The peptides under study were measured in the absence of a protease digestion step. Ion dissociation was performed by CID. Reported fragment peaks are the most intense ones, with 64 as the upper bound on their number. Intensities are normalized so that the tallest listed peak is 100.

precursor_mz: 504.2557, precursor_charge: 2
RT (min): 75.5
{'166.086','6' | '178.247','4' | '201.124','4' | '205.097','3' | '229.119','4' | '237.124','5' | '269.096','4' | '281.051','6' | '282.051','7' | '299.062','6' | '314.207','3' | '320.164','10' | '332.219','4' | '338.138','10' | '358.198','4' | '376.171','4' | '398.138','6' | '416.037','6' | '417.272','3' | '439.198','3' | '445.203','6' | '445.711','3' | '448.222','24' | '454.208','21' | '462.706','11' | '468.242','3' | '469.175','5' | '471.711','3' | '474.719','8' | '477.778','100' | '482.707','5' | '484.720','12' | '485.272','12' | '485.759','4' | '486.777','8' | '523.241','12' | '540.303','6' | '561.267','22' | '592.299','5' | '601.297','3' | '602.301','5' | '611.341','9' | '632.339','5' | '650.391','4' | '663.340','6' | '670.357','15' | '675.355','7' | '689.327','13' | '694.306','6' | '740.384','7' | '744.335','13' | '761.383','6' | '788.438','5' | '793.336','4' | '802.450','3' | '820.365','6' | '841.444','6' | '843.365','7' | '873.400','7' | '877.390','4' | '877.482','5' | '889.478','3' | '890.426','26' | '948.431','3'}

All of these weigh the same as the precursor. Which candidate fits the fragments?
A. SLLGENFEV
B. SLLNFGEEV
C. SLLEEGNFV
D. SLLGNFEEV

D fits best.

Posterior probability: 0.99
Fragment annotation: b2 201.12, y2-H2O 229.12, b3 314.21, y3 376.17, b5-NH3 468.24, b5 485.27, y4 523.24, b6 632.34, y6 694.31, b7 761.38, b8-NH3 873.40, b8 890.43
Likely also present: TLPEVAECF (2+, m/z 504.74): y1 166.09, y2 269.10, y3 398.14, y4 469.18, b5 540.30, b6 611.34, b7 740.38